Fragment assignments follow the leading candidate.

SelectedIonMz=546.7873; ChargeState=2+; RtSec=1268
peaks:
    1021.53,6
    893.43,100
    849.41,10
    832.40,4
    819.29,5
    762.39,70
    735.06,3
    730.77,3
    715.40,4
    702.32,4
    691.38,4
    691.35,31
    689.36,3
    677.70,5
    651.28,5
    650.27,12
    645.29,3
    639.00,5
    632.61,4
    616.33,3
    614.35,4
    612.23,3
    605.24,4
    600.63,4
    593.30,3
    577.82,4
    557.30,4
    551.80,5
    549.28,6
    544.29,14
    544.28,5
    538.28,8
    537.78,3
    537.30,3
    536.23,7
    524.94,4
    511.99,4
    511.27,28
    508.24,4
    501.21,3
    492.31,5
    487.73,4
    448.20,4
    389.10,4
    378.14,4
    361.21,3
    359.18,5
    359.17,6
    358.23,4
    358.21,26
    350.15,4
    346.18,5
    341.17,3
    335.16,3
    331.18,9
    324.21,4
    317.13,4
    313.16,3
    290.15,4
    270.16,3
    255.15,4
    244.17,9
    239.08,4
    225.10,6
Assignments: y2 +PK 244.17, y3 +N 358.21, y4 +W 544.29, y5 +F 691.35, y5 2+ 346.18, y6 +A 762.39, y7 +M 893.43, y8 +K 1021.53, y8 2+ 511.27, b3 +AKM 331.18, b5 +AF 549.28, b7 +WN 849.41, b6-H2O 2+ 359.18, parent-H2O 2+ 537.78, parent-NH3 2+ 538.28, FWN internal 448.20, MAFW internal 536.23
Sequences that fit:
1. AKMAFWNPK [0.99]
Modifications: none; Elemental formula: C52H77N13O11S; Monoisotopic mass: 1091.5586 Da; Cleavages seen: 7 of 8; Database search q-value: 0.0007; Taxon: Mus musculus; Measured neutral mass: 1091.560 Da

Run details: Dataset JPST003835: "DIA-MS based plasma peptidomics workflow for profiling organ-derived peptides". Organism(s): Mus musculus. Conditions of this sample: material: liver; extract: endogenous peptide extract. The peptides under study were measured in the absence of a protease digestion step. Data were collected on timsTOF HT.